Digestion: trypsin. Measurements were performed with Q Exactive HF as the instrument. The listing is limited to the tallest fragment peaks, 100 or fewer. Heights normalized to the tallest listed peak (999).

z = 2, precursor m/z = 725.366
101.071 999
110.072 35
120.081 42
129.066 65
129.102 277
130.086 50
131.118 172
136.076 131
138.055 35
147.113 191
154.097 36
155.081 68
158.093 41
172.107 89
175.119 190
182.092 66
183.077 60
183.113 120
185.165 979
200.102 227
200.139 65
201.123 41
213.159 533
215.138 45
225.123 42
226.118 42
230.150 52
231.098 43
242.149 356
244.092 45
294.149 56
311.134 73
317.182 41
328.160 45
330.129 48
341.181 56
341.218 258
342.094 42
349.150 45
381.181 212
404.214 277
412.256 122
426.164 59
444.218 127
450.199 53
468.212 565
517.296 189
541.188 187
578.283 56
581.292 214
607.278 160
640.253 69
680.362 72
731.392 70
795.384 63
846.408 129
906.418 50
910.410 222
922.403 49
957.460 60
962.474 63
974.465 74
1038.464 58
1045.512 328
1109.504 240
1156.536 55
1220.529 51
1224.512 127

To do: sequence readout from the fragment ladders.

Precursor m/z = 725.366, charge = 2+, neutral mass = 1448.717 Da.

With water plus a proton (19.018) as the starting point, the y ladder from the C-terminus reads:
y1 147.113: +128.095 = K
y2 294.149: +147.036 = M(+15.99)
y3 381.181: +87.032 = S
y4 468.212: +87.031 = S
y5 581.292: +113.080 = L/I
y6 680.362: +99.070 = V
y7 795.384: +115.022 = D
y8 910.410: +115.026 = D
y9 1038.464: +128.054 = Q
y10 1109.504: +71.040 = A
Beyond the last y ion, up to the whole peptide (MH+): 340.22 = an unresolved gap

In the b series, reading runs from the N-terminus and begins at a proton (1.007):
b2 213.159: +212.152 = possibly L/I + V
b3 341.218: +128.059 = Q
b4 412.256: +71.038 = A

Result: [212.152 Da]QAQDDVLSSM(+15.99)K, incomplete where a mass is shown. Read L as L or I.

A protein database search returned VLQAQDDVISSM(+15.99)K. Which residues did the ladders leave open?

- VL: calculated 212.152, observed 212.152
Calculated mass 1448.718 Da; observed 1448.717 Da.

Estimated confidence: confident, 99%
Peak labels:
mz,ion
101.071,immonium Q
129.102,y1-H2O
130.086,y1-NH3
147.113,y1
172.107,int(QA-CO)
183.113,int(IS-H2O)
185.165,a2
200.102,int(QA)
201.123,int(IS)
213.159,b2
230.150,y2-CH4SO
242.149,int(LQ)
244.092,int(QD)
294.149,y2
317.182,y3-CH4SO
328.160,int(QAQ)
330.129,int(DDV)
341.218,b3
381.181,y3
404.214,y4-CH4SO
412.256,b4
450.199,y4-H2O
468.212,y4
517.296,y5-CH4SO
581.292,y5
680.362,y6
731.392,y7-CH4SO
795.384,y7
910.410,y8
1038.464,y9
1045.512,y10-CH4SO
1109.504,y10
1220.529,y11-NH3